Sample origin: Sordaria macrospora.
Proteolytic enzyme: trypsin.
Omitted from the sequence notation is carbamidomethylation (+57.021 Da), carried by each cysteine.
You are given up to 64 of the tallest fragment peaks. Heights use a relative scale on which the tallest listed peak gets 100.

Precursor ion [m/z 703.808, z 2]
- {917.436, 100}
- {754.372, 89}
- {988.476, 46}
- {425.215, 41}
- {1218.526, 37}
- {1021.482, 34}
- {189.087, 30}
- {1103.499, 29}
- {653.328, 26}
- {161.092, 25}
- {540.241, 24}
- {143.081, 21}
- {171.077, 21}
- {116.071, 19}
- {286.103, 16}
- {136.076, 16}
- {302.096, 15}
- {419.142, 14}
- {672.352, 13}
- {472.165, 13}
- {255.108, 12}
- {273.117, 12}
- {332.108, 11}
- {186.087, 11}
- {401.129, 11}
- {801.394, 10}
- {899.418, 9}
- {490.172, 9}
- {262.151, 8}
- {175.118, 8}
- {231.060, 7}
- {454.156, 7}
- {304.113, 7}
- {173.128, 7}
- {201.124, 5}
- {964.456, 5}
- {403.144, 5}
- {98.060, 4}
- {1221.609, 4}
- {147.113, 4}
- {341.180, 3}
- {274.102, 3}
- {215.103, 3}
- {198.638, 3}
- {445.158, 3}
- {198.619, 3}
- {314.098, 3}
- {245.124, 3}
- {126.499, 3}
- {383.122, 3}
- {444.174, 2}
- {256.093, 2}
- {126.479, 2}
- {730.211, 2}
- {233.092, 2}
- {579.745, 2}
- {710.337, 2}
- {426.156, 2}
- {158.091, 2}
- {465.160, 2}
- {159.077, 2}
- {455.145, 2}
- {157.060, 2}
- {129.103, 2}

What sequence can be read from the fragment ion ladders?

Precursor at m/z 703.808 and 2+, hence neutral mass 1405.601 Da.

y series, C-terminal residue first, counted from water plus a proton (19.018):
y1 175.118: +156.100 = R
y2 262.151: +87.033 = S
y3 425.215: +163.064 = Y
y4 540.241: +115.026 = D
y5 653.328: +113.087 = L/I
y6 754.372: +101.044 = T
y7 917.436: +163.064 = Y
y8 988.476: +71.040 = A
y9 1103.499: +115.023 = D
y10 1218.526: +115.027 = D
End of the y ladder to MH+: 188.08 = perhaps S + T (order unknown)

Start at 1.007 (a proton) and follow the b series from the N-terminus:
b2 189.087: +188.080 = perhaps G + M, or S + T (order unknown)
b3 304.113: +115.026 = D
b4 419.142: +115.029 = D
b5 490.172: +71.030 = A

Together the steps give {188.080}DDAYTLDYSR, with each open stretch written as its mass. I and L are not distinguished.

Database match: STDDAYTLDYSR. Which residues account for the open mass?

188.080: ST, 188.080 by calculation
The peptide's calculated mass is 1405.600 Da.

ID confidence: 99%
Peak labels:
| m/z | ion |
|---|---|
| 175.118 | y1 |
| 262.151 | y2 |
| 425.215 | y3 |
| 540.241 | y4 |
| 653.328 | y5 |
| 754.372 | y6 |
| 917.436 | y7 |
| 988.476 | y8 |
| 1103.499 | y9 |
| 1218.526 | y10 |
| 189.087 | b2 |
| 304.113 | b3 |
| 419.142 | b4 |
| 490.172 | b5 |
| 158.091 | y1-NH3 |
| 245.124 | y2-NH3 |
| 899.418 | y7-H2O |
| 171.077 | b2-H2O |
| 286.103 | b3-H2O |
| 401.129 | b4-H2O |
| 472.165 | b5-H2O |
| 161.092 | a2 |
| 231.060 | internal DD |
| 302.096 | internal DDA |
| 314.098 | internal TDD-H2O |
| 332.108 | internal TDD |
| 403.144 | internal TDDA |
| 465.160 | internal DDAY |
| 136.076 | immonium Y |